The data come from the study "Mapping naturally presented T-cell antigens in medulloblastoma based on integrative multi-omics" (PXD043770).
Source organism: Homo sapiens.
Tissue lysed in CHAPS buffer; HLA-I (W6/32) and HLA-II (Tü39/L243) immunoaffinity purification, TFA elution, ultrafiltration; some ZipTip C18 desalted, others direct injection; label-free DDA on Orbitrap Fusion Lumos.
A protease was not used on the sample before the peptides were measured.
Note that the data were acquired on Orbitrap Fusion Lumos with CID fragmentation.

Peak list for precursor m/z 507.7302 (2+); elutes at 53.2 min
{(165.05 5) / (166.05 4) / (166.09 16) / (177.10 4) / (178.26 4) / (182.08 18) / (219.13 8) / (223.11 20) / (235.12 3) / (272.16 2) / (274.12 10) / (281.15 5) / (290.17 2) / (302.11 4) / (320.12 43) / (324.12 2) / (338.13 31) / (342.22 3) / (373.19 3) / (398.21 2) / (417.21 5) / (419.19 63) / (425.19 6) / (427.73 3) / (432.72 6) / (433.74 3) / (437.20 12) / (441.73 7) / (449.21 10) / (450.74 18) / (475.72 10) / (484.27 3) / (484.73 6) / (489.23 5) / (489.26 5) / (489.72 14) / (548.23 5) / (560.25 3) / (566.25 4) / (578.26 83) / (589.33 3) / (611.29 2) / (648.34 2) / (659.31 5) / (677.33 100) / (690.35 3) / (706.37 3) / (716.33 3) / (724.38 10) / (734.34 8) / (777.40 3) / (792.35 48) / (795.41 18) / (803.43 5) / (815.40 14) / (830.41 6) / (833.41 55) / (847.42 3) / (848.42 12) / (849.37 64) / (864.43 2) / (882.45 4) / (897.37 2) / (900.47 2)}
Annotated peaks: y1 (166.09); y2 (223.11); b2 (235.12); y3-H2O (320.12); y3 (338.13); y4-H2O (419.19); b8^2+ (425.19); y4 (437.20); b4 (449.21); y5-H2O (548.23); b5-H2O (560.25); y5 (566.25); b5 (578.26); b6-H2O (659.31); b6 (677.33); b7 (792.35); b8 (849.37)
Peptide call: HPDVEVDGF
Conf.: 99%
Mass error: +0.4 ppm | Explained intensity: 62% | Cleavages seen: 6 of 8 | Protein: Poly [ADP-ribose] polymerase 1 (PARP1, P09874) | Location: 66-74 | Neutral mass: 1013.446 Da | Stretches of unproven order: H1-P2, D3-V4